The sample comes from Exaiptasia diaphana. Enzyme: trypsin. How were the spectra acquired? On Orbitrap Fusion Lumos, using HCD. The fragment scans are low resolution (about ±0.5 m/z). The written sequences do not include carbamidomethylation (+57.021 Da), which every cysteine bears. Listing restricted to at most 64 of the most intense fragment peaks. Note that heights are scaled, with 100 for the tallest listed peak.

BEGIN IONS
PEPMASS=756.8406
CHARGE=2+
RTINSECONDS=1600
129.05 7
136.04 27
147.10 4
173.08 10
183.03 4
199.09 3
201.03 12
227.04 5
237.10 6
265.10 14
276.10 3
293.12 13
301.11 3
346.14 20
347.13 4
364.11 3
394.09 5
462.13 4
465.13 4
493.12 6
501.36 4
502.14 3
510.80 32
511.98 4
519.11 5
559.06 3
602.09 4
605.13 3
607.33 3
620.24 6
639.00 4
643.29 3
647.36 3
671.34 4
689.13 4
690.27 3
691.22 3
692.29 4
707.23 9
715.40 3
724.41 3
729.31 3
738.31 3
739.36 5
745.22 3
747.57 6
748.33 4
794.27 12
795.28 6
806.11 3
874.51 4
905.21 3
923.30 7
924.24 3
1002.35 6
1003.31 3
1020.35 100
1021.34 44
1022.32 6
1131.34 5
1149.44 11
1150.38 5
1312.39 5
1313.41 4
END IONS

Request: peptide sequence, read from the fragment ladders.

Precursor m/z 756.8406 at 2+ works out to 1511.667 Da neutral mass.

y ladder from the C-terminus, baseline water + proton = 19.018:
y1 147.10: +128.08 = K/Q
y2 276.10: +129.00 = E
y? 462.13: +186.03 = a gap that could be W, or A + D, or E + G, or S + V
y? 519.11: +56.98 = G
y? 620.24: +101.13 = T
y? 707.23: +86.99 = S
y? 794.27: +87.04 = S
y? 923.30: +129.03 = E
y? 1020.35: +97.05 = P
y? 1149.44: +129.09 = E
y? 1312.39: +162.95 = Y
End of the y ladder to MH+: 200.28 = a gap that could be A + E, or L/I + S, or T + V

Take a proton (1.007) as the start and read the b series from the N-terminus:
b2 201.03: +200.02 = a gap that could be A + E, or L/I + S, or T + V
b3 364.11: +163.08 = Y
b4 493.12: +129.01 = E

Together the steps give <gap 200.02>YEPESSTG<gap 186.03>E(K/Q), with each open stretch written as its mass.

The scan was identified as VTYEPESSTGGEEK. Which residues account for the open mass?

- VT: calculated 200.116, observed 200.02
- GE: calculated 186.064, observed 186.03
Calculated mass 1511.663 Da; observed 1511.667 Da.

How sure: near certain
Peak assignments: 147.10 (y1) | 276.10 (y2) | 462.13 (y4) | 519.11 (y5) | 620.24 (y6) | 707.23 (y7) | 794.27 (y8) | 923.30 (y9) | 1020.35 (y10) | 510.80 (y10²⁺) | 1149.44 (y11) | 1312.39 (y12) | 201.03 (b2) | 364.11 (b3) | 493.12 (b4) | 129.05 (y1-H2O) | 689.13 (y7-H2O) | 905.21 (y9-H2O) | 1002.35 (y10-H2O) | 1131.34 (y11-H2O) | 183.03 (b2-H2O) | 346.14 (b3-H2O) | 173.08 (a2) | 465.13 (a4) | 691.22 (a6) | 136.04 (imm(Y)) | 795.28 (y8 isotope) | 924.24 (y9 isotope) | 1021.34 (y10 isotope) | 1150.38 (y11 isotope) | 1313.41 (y12 isotope)